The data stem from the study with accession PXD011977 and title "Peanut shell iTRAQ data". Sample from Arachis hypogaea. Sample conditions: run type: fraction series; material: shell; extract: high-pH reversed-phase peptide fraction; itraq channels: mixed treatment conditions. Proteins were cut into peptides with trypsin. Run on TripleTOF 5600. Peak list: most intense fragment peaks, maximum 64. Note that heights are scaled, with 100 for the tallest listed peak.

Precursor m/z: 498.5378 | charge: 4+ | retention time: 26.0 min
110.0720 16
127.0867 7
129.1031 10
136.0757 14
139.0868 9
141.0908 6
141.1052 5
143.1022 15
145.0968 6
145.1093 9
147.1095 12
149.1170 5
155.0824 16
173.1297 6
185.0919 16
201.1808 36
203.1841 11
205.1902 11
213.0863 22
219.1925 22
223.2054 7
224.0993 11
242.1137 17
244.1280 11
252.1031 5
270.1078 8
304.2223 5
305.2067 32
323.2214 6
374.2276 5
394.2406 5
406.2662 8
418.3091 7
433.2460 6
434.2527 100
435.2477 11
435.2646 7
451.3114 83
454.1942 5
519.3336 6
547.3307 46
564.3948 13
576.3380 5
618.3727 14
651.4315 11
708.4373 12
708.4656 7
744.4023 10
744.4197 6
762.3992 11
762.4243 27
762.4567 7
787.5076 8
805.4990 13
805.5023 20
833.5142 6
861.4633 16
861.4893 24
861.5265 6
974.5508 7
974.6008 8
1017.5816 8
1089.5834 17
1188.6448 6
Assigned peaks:
  185.0919 internal PD-CO
  213.0863 internal PD
  224.0993 internal PGS-H2O
  242.1137 internal PGS
  244.1280 internal SGV
  270.1078 internal DPG
  406.2662 a1
  434.2527 b1
  451.3114 y1
  519.3336 a2
  547.3307 b2
  564.3948 y2
  618.3727 b3
  651.4315 y3
  708.4656 y4
  744.4197 b5-H2O
  762.4243 b5
  787.5076 y5-H2O
  805.5023 y5
  861.4893 b6
  1017.5816 y7
Peptide call: [iTRAQ8plex]-EIASGVIPDPGSLK[iTRAQ8plex]
How sure: almost certain, 99%
Other contenders: none in contention
Precursor error: -17.0 ppm
Share of listed intensity explained: 51%
Bond coverage: 11 of 13
From protein: Water stress and hypersensitive response domain-containing protein (Ahy_A04g018088, A0A445DCU0)
Protein's organism: Arachis hypogaea